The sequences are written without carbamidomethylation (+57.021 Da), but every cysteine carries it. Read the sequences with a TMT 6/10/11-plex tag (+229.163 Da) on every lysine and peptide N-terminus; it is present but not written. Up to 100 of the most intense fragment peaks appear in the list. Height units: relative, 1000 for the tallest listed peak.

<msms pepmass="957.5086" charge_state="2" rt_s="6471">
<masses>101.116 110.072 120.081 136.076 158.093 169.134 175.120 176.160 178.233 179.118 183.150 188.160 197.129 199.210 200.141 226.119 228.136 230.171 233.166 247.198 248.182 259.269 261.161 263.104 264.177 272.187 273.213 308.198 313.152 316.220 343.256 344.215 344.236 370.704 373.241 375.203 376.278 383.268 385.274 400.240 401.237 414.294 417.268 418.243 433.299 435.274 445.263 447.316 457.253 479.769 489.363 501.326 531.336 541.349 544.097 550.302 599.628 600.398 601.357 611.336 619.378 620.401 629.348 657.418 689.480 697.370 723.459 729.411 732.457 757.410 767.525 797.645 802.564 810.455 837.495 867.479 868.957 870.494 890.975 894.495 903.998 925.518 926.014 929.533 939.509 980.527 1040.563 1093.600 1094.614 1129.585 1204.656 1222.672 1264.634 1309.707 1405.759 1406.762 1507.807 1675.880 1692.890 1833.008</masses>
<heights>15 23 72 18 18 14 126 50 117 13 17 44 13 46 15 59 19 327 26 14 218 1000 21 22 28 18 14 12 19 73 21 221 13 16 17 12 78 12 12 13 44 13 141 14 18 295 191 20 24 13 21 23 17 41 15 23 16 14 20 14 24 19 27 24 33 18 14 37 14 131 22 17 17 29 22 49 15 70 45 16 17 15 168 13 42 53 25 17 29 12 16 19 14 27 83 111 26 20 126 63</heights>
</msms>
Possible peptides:
1. NTPSQLSM(ox)LFDFLR | 90%
Elemental formula: C83[13C]4H137N20[15N]O25S
Error: +5.6 ppm
Intensity explained: 40%
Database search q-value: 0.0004
Neutral mass: 1913.003 Da
Order taken from the database: P3-S4, S7-M8, F12-L13
Peak labels: 230.171 (tag ion), 435.274 (y3), 344.215 (b1), 445.263 (b2), 417.268 (a2), 757.410 (b5), 175.120 (y1), 1406.762 (y12-CH4SO 13C), 1405.759 (y12-CH4SO), 316.220 (a1), 120.081 (imm(F)), 870.494 (b6), 980.527 (y8-CH4SO), 939.509 (b7-H2O), 729.411 (a5), 810.455 (y6), 629.348 (b4), 1040.563 (b8-CH4SO), 550.302 (y4), 601.357 (a4), 313.152 (internal PSQ), 697.370 (y5), 158.093 (y1-NH3), 418.243 (y3-NH3), 611.336 (b4-H2O)

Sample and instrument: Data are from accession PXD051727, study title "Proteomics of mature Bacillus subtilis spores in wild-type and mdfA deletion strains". Sampled organism(s): Bacillus subtilis PY79. Conditions of this sample: strain: PY79; material: mature spores; extract: high pH reversed-phase peptide fraction; fraction: 8. The sample was digested using trypsin. Instrument = Orbitrap Fusion.